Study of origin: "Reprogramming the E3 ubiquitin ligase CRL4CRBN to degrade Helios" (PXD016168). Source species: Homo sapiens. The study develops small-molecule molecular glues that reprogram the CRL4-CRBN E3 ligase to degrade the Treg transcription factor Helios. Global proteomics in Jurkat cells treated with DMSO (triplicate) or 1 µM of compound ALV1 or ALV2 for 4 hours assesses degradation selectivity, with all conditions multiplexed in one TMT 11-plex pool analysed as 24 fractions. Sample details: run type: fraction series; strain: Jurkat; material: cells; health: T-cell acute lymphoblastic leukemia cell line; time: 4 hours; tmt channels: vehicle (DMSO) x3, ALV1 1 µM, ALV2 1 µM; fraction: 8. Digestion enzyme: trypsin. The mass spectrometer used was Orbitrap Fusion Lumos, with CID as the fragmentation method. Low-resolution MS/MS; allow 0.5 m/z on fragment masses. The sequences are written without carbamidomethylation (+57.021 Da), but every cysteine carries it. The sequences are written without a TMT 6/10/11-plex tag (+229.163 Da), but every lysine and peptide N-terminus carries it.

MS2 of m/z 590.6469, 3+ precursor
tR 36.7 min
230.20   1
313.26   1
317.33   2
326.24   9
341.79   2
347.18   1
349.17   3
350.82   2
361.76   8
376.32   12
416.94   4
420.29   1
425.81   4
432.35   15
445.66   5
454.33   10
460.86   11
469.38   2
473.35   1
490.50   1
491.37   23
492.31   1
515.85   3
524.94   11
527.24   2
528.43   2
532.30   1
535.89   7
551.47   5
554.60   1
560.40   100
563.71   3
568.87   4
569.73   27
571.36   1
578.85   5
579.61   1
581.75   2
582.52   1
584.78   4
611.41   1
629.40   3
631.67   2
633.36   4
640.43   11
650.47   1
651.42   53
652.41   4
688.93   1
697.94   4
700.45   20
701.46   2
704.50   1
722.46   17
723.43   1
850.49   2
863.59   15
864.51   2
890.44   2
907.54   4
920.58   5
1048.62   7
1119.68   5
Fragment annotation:
* 376.32 = y1
* 491.37 = y2
* 651.42 = y3
* 326.24 = y3²⁺
* 722.46 = y4
* 361.76 = y4²⁺
* 850.49 = y5
* 425.81 = y5²⁺
* 907.54 = y6
* 454.33 = y6²⁺
* 535.89 = y7²⁺
* 629.40 = b4
* 700.45 = b5
* 863.59 = b6
* 432.35 = b6²⁺
* 920.58 = b7
* 460.86 = b7²⁺
* 1048.62 = b8
* 524.94 = b8²⁺
* 1119.68 = b9
* 560.40 = b9²⁺
* 640.43 = b10²⁺
* 697.94 = b11²⁺
* 633.36 = y3-H2O
* 515.85 = b8-H2O²⁺
* 551.47 = b9-H2O²⁺
* 584.78 = precursor-H2O³⁺
* 492.31 = y2+i
* 652.41 = y3+i
* 701.46 = b5+i
* 723.43 = y4+i
* 864.51 = b6+i
Leading candidate: VQATAYGQACDK (99%)
Molecular formula: C70[13C]8H126N18[15N]2O24S
Calculated mass: 1768.9184 Da
Error: +0.3 ppm
Intensity explained: 82%
Protein match: THO complex subunit 5 (THOC5, Q13769)
Organism: Homo sapiens
Precursor neutral mass: 1768.919 Da